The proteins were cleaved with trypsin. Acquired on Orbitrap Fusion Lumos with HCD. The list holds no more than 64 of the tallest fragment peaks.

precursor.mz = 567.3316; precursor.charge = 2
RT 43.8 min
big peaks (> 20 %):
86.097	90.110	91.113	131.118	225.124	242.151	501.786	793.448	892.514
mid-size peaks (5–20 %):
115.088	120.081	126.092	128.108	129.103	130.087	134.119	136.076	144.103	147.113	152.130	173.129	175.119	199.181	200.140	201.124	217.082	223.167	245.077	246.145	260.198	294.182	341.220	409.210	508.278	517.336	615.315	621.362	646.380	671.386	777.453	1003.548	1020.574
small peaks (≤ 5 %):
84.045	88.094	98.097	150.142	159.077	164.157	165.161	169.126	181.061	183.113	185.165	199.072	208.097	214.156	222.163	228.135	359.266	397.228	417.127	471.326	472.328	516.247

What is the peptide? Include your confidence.
IQVFEGTVIK, 98%

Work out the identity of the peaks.
| m/z | ion |
|---|---|
| 147.113 | y1 |
| 260.198 | y2 |
| 359.266 | y3 |
| 517.336 | y5 |
| 646.380 | y6 |
| 793.448 | y7 |
| 397.228 | y7^2 |
| 892.514 | y8 |
| 1020.574 | y9 |
| 242.151 | b2 |
| 341.220 | b3 |
| 129.103 | y1-H2O |
| 130.087 | y1-NH3 |
| 1003.548 | y9-NH3 |
| 501.786 | y9-H2O^2 |
| 225.124 | b2-NH3 |
| 214.156 | a2 |
| 159.077 | int GT |
| 173.129 | int TV-CO |
| 183.113 | int TV-H2O |
| 200.140 | int QV-CO |
| 201.124 | int TV |
| 228.135 | int QV |
| 84.045 | immonium E-H2O |
| 86.097 | immonium L/I |
| 120.081 | immonium F |

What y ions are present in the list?
y1, y2, y3, y5, y6, y7, y8 and y9.